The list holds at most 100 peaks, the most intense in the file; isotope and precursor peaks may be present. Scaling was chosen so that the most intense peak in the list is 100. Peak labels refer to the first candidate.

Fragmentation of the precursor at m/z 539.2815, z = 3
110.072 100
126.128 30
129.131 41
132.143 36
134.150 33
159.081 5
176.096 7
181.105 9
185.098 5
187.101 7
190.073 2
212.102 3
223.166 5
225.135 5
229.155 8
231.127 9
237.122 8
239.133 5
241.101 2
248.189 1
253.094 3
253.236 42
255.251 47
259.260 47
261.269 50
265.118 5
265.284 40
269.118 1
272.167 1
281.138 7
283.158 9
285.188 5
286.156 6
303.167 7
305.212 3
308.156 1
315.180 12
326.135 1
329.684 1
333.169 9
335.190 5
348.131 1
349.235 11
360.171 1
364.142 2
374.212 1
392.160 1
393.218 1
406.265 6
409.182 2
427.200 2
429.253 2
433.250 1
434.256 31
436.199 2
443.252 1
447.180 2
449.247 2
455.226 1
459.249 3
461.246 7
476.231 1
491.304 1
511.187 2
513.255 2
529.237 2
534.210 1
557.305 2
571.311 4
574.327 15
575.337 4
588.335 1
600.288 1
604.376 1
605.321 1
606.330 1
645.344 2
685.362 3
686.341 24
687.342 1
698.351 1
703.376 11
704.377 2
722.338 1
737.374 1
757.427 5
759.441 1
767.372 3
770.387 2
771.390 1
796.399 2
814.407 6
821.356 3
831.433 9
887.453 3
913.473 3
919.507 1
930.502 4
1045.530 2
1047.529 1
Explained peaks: 110.07 immonium H, 129.13 reporter, 132.14 reporter, 134.15 reporter, 434.26 b(1), 126.13 reporter, 686.34 b(3), 574.33 y(5), 703.38 y(6), 231.13 y(4)^2+, 831.43 y(7), 461.25 y(4), 406.27 a(1), 286.16 b(2)^2+, 814.41 y(7)-NH3, 930.50 y(8), 571.31 b(2), 685.36 y(6)-H2O, 913.47 b(5), 305.21 whole tag, 704.38 y(6) isotope, 557.31 y(5)-NH3, 1045.53 y(9), 513.26 b(6)-NH3^2+, 687.34 b(3) isotope
Best match: (+304.21)-EHDVQELGTQR
Probability correct: 99%
Mods: a TMTpro tag on the N-terminus | Mass error: -3.7 ppm | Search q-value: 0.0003

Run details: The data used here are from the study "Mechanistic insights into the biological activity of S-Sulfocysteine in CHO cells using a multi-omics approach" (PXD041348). Species: Cricetulus griseus. The study examines how S-sulfocysteine, a cysteine derivative used in feeds, is taken up and metabolized by antibody-producing CHO-K1 GS cells during a fed-batch process. Cells fed cysteine or S-sulfocysteine were sampled over culture days for metabolomics and TMT-based proteomics. These runs are high-pH fractions of one TMT-multiplexed day-10 proteome sample. Experimental condition: run type: fraction series; strain: CHO-K1 GS; material: cells; extract: tryptic peptides, high pH reversed-phase fraction; fraction: fraction 1. Proteins were proteolysed with trypsin. Instrument for these spectra: timsTOF Pro.